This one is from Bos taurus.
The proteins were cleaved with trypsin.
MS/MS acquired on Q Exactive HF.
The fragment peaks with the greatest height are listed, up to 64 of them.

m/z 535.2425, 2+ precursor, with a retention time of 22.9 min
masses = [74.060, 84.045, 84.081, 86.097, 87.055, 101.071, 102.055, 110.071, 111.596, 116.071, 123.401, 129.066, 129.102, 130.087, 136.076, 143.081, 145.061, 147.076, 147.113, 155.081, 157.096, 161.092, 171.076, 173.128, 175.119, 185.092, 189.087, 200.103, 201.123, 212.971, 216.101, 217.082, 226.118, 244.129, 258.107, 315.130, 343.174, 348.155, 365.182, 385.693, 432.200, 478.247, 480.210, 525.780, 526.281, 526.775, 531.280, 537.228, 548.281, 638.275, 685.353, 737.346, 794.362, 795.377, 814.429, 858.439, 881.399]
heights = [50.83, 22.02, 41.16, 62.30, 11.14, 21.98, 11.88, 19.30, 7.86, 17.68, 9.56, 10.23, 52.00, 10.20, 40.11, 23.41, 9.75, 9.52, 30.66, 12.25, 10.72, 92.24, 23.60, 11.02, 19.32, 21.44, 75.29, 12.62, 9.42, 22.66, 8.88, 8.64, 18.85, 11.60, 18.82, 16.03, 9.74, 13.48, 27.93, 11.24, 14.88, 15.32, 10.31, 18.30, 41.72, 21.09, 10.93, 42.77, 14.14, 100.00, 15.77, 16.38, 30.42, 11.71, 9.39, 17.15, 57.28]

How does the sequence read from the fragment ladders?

Precursor record: m/z 535.2425 | charge 2+ | neutral mass 1068.470 Da.

Here is the y series, read from the C-terminus and starting from water plus a proton (19.018):
y1 147.113: +128.095 = K
y ion 365.182: +218.069 = perhaps A + M(+15.99), or M + S (order unknown)
y ion 480.210: +115.028 = D
y ion 537.228: +57.018 = G
y ion 638.275: +101.047 = T
y ion 737.346: +99.071 = V
y ion 794.362: +57.016 = G
y ion 881.399: +87.037 = S
What is left from the last y ion to MH+: 188.08 = perhaps G + M, or S + T (order unknown)

Partial sequence: [188.08]SGVTGD[218.069]K.

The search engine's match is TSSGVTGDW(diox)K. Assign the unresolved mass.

Gap 188.08 -> TS (188.080)
Gap 218.069 -> W(diox) (218.069)
The whole peptide comes to 1068.472 Da, against 1068.470 measured.

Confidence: very likely, 90%
Explained peaks: {"y1 +K": 147.113, "y2 +W(diox)": 365.182, "y3 +D": 480.210, "y4 +G": 537.228, "y5 +T": 638.275, "y6 +V": 737.346, "y7 +G": 794.362, "y8 +S": 881.399, "b2 +TS": 189.087, "y1-H2O": 129.102, "y1-NH3": 130.087, "y2-NH3": 348.155, "y8-H2O++": 432.200, "b2-H2O": 171.076, "b3-H2O": 258.107, "b4-H2O": 315.130, "a1": 74.060, "a2": 161.092, "internal SG": 145.061, "internal GV": 157.096, "internal VT-CO": 173.128, "internal VT": 201.123, "internal SGV-H2O": 226.118, "internal SGV": 244.129, "Imm-K-NH3": 84.081}